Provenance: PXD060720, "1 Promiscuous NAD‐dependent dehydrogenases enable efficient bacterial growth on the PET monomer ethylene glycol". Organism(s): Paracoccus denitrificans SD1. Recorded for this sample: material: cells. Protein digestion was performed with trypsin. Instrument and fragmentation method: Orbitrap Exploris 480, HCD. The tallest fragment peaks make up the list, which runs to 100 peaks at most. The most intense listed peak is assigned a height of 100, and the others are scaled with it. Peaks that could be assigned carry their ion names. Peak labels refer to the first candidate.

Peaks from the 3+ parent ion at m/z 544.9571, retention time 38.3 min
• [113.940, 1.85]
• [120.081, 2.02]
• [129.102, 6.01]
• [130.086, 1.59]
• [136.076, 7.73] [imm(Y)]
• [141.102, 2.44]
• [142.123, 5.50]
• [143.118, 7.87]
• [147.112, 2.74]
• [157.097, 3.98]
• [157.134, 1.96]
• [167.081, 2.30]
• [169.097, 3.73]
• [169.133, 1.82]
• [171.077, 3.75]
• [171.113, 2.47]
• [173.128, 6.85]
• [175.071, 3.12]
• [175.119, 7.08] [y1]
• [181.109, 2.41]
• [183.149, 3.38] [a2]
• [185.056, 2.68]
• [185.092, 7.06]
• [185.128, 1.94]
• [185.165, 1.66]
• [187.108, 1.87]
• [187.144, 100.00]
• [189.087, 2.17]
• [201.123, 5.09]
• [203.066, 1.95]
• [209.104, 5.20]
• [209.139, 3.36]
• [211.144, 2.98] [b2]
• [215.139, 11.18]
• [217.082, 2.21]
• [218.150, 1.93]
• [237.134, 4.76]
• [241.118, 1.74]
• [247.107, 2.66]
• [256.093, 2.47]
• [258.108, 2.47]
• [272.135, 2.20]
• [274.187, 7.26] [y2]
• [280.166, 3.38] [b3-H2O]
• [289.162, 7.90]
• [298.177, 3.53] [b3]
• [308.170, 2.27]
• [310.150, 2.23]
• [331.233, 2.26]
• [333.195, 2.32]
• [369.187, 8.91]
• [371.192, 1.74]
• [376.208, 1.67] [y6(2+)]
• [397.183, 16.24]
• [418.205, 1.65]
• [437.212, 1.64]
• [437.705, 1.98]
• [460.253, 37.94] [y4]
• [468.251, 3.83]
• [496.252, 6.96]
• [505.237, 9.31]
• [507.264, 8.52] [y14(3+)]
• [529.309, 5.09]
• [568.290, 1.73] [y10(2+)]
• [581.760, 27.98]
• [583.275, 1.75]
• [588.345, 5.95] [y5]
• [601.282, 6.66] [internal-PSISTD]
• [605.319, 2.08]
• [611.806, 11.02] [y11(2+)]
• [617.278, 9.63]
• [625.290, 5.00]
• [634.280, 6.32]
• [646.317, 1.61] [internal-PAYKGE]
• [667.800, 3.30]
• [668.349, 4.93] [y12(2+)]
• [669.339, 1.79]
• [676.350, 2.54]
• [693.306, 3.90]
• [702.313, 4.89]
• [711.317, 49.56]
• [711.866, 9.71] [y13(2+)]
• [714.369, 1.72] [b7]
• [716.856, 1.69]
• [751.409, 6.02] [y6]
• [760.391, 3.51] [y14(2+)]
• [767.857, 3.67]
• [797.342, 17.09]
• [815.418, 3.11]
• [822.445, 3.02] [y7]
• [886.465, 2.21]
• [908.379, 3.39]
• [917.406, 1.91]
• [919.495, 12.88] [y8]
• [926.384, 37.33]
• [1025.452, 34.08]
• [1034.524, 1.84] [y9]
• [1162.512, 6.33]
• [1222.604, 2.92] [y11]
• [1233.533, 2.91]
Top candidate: IPSISTDPAYKGEVR
Conf.: 99%
Calculated monoisotopic mass: 1631.8519 Da | Mass error: -1.5 ppm | Backbone bonds with an ion: 13 of 14 | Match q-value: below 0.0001 | Species: Paracoccus denitrificans | Precursor neutral mass: 1631.849 Da | Residues the ladder does not order: G12-E13